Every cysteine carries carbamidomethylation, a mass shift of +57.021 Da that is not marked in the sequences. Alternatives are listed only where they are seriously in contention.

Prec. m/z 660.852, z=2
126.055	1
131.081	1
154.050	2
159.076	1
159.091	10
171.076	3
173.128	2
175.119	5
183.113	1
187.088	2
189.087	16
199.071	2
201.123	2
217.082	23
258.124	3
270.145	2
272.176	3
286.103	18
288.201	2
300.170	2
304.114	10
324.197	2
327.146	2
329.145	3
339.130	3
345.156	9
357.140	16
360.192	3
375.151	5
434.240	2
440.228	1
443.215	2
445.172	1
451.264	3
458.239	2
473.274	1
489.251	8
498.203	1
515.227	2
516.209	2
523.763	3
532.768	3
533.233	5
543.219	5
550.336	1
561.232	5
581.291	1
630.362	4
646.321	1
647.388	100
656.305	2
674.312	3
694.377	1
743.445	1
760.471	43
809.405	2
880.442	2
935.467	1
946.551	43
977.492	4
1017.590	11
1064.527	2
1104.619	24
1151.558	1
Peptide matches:
#1 SESAWLPVYIR: 99%
Bond coverage: 9 of 10 | Precursor neutral mass: 1319.689 Da
Fragment ions:
126.055	1 unassigned
131.081	1 internal-SA-CO
154.050	2 unassigned
159.076	1 internal-SA
159.091	10 imm(W)
171.076	3 unassigned
173.128	2 unassigned
175.119	5 y1
183.113	1 unassigned
187.088	2 unassigned
189.087	16 a2
199.071	2 b2-H2O
201.123	2 unassigned
217.082	23 b2
258.124	3 internal-AW
270.145	2 unassigned
272.176	3 internal-WL-CO
286.103	18 b3-H2O
288.201	2 y2
300.170	2 internal-WL
304.114	10 b3
324.197	2 y5++
327.146	2 internal-SAW-H2O
329.145	3 unassigned
339.130	3 unassigned
345.156	9 internal-SAW
357.140	16 b4-H2O
360.192	3 internal-PVY
375.151	5 b4
434.240	2 y3-NH3
440.228	1 unassigned
443.215	2 unassigned
445.172	1 unassigned
451.264	3 y3
458.239	2 internal-SAWL
473.274	1 internal-LPVY
489.251	8 unassigned
498.203	1 unassigned
515.227	2 unassigned
516.209	2 unassigned
523.763	3 unassigned
532.768	3 unassigned
533.233	5 a5
543.219	5 b5-H2O
550.336	1 y4
561.232	5 b5
581.291	1 unassigned
630.362	4 y5-NH3
646.321	1 a6
647.388	100 y5
656.305	2 b6-H2O
674.312	3 b6
694.377	1 unassigned
743.445	1 y6-NH3
760.471	43 y6
809.405	2 unassigned
880.442	2 unassigned
935.467	1 unassigned
946.551	43 y7
977.492	4 unassigned
1017.590	11 y8
1064.527	2 unassigned
1104.619	24 y9
1151.558	1 unassigned

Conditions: Fragmentation was done with HCD. The peptides are synthetic standards.